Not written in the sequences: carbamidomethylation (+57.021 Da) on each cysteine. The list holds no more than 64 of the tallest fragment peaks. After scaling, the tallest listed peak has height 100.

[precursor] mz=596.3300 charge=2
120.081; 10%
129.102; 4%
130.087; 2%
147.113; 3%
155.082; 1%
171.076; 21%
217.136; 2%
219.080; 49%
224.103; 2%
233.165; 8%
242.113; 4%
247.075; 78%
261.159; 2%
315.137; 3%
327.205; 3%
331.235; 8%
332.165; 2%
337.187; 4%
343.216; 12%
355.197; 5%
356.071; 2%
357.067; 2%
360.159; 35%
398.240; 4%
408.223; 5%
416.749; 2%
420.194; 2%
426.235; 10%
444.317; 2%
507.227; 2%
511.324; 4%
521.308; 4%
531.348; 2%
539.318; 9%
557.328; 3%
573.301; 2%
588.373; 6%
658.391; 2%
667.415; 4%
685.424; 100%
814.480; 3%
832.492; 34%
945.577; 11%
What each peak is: 120.08 is imm. F | 129.10 is y1-H2O | 130.09 is y1-NH3 | 147.11 is y1 | 155.08 is internal-PG | 219.08 is a2 | 224.10 is internal-PGS-H2O | 233.17 is internal-LF-CO | 242.11 is internal-PGS | 247.08 is b2 | 261.16 is internal-LF | 331.24 is y3 | 332.17 is a3 | 343.22 is y7 2+ | 355.20 is internal-PGSI | 360.16 is b3 | 416.75 is y8 2+ | 426.24 is internal-PGSIA | 444.32 is y4 | 507.23 is b4 | 531.35 is y5 | 539.32 is internal-PGSIAL | 588.37 is y6 | 667.42 is y7-H2O | 685.42 is y7 | 814.48 is y8-H2O | 832.49 is y8 | 945.58 is y9
Likeliest peptide: DMLFPGSIALK
Probability correct: 90%
Modifications: none; Formula: C55H90N12O15S; Theoretical neutral mass: 1190.6369 Da; Intensity explained: 87%; Backbone bonds with an ion: 8 of 10; Protein match: Microtubule-associated protein RP/EB family member 1 (MAPRE1, Q15691); Location: 49-59; Precursor neutral mass: 1190.645 Da; Residues whose order the peaks leave open: D1-M2, A9-L10

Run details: The analysed material came from Homo sapiens. Frag. method: HCD.